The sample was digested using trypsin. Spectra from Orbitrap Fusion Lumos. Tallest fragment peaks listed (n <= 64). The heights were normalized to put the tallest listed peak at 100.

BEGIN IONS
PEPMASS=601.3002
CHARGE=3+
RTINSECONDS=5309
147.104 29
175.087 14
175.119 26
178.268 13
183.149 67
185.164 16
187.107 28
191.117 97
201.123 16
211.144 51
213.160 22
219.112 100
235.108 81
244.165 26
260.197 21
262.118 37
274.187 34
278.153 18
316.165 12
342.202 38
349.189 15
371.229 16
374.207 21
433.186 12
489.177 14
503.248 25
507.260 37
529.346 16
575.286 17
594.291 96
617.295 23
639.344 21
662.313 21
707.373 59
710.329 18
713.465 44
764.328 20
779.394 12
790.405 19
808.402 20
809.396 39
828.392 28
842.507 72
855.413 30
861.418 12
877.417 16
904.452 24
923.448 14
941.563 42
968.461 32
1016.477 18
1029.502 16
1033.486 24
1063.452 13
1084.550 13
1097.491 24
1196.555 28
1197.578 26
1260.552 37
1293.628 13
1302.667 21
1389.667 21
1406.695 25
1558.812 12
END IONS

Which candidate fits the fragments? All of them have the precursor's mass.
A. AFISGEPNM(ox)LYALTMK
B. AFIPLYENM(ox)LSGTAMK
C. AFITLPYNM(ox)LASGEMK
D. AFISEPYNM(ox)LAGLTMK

Select B (AFIPLYENM(ox)LSGTAMK).

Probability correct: 99%
Peak identities: 278.153 y2 | 349.189 y3 | 507.260 y5 | 594.291 y6 | 707.373 y7 | 968.461 y9 | 1097.491 y10 | 1260.552 y11 | 219.112 b2 | 904.452 y9-CH4SO | 1196.555 y11-CH4SO | 1406.695 y13-CH4SO | 191.117 a2 | 374.207 internal PLY | 503.248 internal PLYE | 617.295 internal PLYEN | 764.328 internal PLYENM(ox)